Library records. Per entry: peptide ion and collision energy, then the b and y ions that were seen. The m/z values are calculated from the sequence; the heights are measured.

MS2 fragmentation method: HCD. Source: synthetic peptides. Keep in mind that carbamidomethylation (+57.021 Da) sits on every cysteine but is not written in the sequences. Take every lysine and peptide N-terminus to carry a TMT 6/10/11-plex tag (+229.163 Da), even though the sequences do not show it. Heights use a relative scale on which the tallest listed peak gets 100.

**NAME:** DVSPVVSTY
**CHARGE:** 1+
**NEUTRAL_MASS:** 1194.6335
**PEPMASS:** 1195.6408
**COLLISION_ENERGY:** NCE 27
m/z | intensidade | atribuição
:--- | :--- | :---
283.1288 | 1 | y(2)
345.1971 | 13 | b(1)
444.2656 | 23 | b(2)
531.2976 | 61 | b(3)
628.3503 | 4 | b(4)
665.3505 | 16 | y(6)
727.4188 | 69 | b(5)
752.3825 | 5 | y(7)
826.4872 | 100 | b(6)
851.4509 | 1 | y(8)
913.5192 | 40 | b(7)
1014.5669 | 29 | b(8)
//

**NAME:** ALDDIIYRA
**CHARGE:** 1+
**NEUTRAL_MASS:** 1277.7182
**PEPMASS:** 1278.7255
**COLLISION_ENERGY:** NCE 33
m/z | intensidade | atribuição
:--- | :--- | :---
246.1561 | 4 | y(2)
301.2073 | 7 | b(1)
409.2194 | 7 | y(3)
414.2914 | 6 | b(2)
522.3035 | 8 | y(4)
529.3184 | 18 | b(3)
635.3875 | 100 | y(5)
644.3453 | 57 | b(4)
750.4145 | 93 | y(6)
757.4293 | 36 | b(5)
865.4414 | 5 | y(7)
870.5134 | 35 | b(6)
978.5255 | 2 | y(8)
1033.5768 | 13 | b(7)
1189.6779 | 14 | b(8)
//

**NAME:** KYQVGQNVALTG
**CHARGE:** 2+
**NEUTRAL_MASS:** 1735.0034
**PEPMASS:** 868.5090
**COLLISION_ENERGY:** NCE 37
m/z | intensidade | atribuição
:--- | :--- | :---
177.0870 | 6 | y(2)
581.8528 | 37 | b(6)++
587.4281 | 7 | b(1)
638.8743 | 100 | b(7)++
688.4086 | 30 | b(8)++
723.9271 | 18 | b(9)++
750.4915 | 3 | b(2)
780.4691 | 2 | b(10)++
878.5500 | 5 | b(3)
977.6184 | 3 | b(4)
1034.6399 | 3 | b(5)
1162.6985 | 3 | b(6)
1276.7413 | 5 | b(7)
1375.8098 | 1 | b(8)
//